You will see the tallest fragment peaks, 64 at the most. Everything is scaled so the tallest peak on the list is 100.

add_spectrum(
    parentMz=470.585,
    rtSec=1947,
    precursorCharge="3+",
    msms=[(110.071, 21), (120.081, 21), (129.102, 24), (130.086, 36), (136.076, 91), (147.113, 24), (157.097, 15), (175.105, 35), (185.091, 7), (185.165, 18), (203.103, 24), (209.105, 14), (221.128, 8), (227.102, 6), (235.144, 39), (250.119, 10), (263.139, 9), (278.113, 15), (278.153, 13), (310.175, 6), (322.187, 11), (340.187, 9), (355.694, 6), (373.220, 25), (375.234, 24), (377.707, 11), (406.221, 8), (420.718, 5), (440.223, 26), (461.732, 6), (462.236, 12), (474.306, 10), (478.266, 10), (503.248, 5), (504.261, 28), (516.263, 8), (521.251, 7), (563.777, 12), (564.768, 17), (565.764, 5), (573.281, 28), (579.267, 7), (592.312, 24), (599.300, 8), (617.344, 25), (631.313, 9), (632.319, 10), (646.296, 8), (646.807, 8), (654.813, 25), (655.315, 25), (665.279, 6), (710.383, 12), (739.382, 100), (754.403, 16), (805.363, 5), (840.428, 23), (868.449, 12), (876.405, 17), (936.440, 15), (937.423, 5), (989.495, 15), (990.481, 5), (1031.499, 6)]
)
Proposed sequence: VLAHIGDDDVTVR (highly likely, 90%)
Molecular formula: C60H100N18O21 | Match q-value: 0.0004 | Protein match: Disintegrin and metalloproteinase domain-containing protein 17 (Adam17, Q9Z0F8) | Taxon: Mus musculus
Identified fragments:
ion	m/z
y3	375.234
imm H	110.071
a2	185.165
y8	876.405
y9	989.495
b9	936.440
y10^2	563.777
y4	474.306
y11^2	599.300

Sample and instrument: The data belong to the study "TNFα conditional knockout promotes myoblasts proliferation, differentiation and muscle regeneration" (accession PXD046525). The sample originates from Mus musculus. Recorded for this sample: material: primary myoblasts; genotype: floxed control (Tnf flox); time: 2 days differentiation; extract: cytoplasmic protein fraction. The proteins underwent trypsin digestion. Measured on Orbitrap Exploris 480 (HCD).